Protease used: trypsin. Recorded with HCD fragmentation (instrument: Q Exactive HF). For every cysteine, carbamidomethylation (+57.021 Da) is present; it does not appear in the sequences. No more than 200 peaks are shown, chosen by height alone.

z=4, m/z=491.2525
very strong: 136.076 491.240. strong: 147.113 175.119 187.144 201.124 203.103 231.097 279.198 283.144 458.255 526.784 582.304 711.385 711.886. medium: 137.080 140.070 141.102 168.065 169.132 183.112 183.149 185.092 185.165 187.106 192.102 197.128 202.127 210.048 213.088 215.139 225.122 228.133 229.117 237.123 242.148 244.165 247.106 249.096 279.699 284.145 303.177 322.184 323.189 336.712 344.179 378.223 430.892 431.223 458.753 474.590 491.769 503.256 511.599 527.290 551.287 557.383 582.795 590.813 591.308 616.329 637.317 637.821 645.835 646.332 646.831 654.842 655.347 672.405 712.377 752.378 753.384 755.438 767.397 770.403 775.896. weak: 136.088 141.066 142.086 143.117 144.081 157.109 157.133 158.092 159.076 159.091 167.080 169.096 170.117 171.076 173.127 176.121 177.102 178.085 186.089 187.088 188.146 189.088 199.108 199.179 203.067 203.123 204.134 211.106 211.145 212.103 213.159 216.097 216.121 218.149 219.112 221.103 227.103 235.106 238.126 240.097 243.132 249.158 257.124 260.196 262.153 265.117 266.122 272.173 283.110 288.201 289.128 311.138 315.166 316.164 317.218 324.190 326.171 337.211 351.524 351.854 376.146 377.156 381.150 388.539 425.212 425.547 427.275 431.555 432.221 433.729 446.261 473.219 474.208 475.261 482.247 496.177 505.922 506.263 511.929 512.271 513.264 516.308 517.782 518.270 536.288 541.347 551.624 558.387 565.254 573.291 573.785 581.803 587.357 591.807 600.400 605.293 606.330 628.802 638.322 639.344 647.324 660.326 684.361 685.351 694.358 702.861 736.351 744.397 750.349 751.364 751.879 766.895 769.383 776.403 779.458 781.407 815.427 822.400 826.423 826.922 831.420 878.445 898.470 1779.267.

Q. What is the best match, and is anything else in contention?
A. FYTELQQHGADDLLRR, probability 0.99

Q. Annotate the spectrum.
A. 136.076 immonium Y, 283.144 a2, 175.119 y1, 201.124 internal DL-CO, 203.103 internal TE-CO, 231.097 internal TE, 526.784 y9++, 711.385 y12++, 458.255 y8++, 279.198 y4++, 711.886 y12++ isotope, 582.304 y10-NH3++, 646.332 y11-NH3++, 654.842 y11++, 215.139 internal EL-CO, 237.123 internal YT-CO, 336.712 y5++, 646.831 y11-NH3++ isotope, 527.290 y9++ isotope, 590.813 y10++, 767.397 y13-NH3++, 213.088 internal TE-H2O, 202.127 internal DL-CO isotope, 137.080 immonium Y isotope, 655.347 y11++ isotope, 458.753 y8++ isotope, 242.148 internal LQ, 557.383 y4, 229.117 internal DL, 775.896 y13++, 284.145 a2 isotope, 645.835 y11-H2O++, 344.179 internal TEL, 247.106 internal YT-H2O, 672.405 y5, 225.122 internal EL-H2O, 551.287 y14+++, 474.590 y12+++, 279.699 y4++ isotope, 898.470 y8-NH3, 311.138 b2, 766.895 y13-H2O++, 826.423 y14++, 158.092 y1-NH3, 265.117 internal YT, 581.803 y10-H2O++, 337.211 y5++ isotope, 427.275 y3-NH3, 826.922 y14++ isotope, 776.403 y13++ isotope, 381.150 internal HGAD, 326.171 internal TEL-H2O, 257.124 internal QQ, 157.109 y1-H2O, 266.122 internal QH, 551.624 y14+++ isotope, 702.861 y12-NH3++, 518.270 y9-NH3++, 176.121 y1 isotope, 351.524 y9+++, 243.132 internal EL, 517.782 y9-H2O++, 238.126 internal YT-CO isotope, 558.387 y4 isotope, 351.854 y9+++ isotope

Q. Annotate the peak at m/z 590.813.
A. Identity of m/z 590.813: y10++ - the last 10 residues (QHGADDLLRR), charge 2+.

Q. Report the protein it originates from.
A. Probable actin-related protein 2/3 complex subunit 2 (arx-4, Q8WTM6, Caenorhabditis elegans), residues 63 to 78.

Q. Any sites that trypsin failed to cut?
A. 1, namely after R15.